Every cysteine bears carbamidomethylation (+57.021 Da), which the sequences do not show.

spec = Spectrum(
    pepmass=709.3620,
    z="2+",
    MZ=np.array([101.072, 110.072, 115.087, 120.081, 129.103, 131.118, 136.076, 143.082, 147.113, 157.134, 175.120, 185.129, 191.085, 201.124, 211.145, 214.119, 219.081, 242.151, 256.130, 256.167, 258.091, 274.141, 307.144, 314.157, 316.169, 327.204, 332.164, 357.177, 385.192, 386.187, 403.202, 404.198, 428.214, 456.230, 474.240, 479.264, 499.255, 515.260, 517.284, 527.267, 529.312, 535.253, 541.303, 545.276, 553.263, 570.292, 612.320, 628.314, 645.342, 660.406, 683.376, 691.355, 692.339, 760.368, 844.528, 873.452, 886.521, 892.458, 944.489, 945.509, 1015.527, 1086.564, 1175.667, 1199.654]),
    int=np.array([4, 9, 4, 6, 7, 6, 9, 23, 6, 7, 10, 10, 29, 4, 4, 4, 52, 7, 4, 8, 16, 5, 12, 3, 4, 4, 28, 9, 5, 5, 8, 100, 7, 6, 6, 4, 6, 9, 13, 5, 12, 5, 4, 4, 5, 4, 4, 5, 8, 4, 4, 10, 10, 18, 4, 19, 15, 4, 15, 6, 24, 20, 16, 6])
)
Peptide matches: {"SMLAAALDQLPCK": "99%"}
Calculated mass: 1416.7105 Da; Matched intensity: 74%; Organism: Streptomyces rimosus; Residues whose order the peaks leave open: S1-M2
Assignments: 147.11 y1, 307.14 y2, 404.20 y3, 517.28 y4, 645.34 y5, 760.37 y6, 873.45 y7, 944.49 y8, 1015.53 y9, 1086.56 y10, 1199.65 y11, 219.08 b2, 332.16 b3, 403.20 b4, 474.24 b5, 545.28 b6, 129.10 y1-H2O, 386.19 y3-H2O, 628.31 y5-NH3, 314.16 b3-H2O, 385.19 b4-H2O, 456.23 b5-H2O, 527.27 b6-H2O, 191.09 a2, 115.09 internal AA-CO, 143.08 internal AA, 157.13 internal LA-CO, 185.13 internal LA, 211.15 internal LP, 214.12 internal AAA, 242.15 internal QL, 256.17 internal LAA, 258.09 internal PC, 316.17 internal MLA, 327.20 internal LAAA, 357.18 internal LDQ, 428.21 internal ALDQ, 101.07 imm Q

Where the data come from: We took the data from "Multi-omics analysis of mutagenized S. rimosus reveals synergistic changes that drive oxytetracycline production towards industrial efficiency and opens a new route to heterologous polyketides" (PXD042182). The sample under study is from Streptomyces rimosus subsp. rimosus. Sample details: material: cells. Proteolysis was carried out with trypsin. The instrument in this experiment was Q Exactive HF. Charge deconvolution was applied to those fragments whose charge was readable.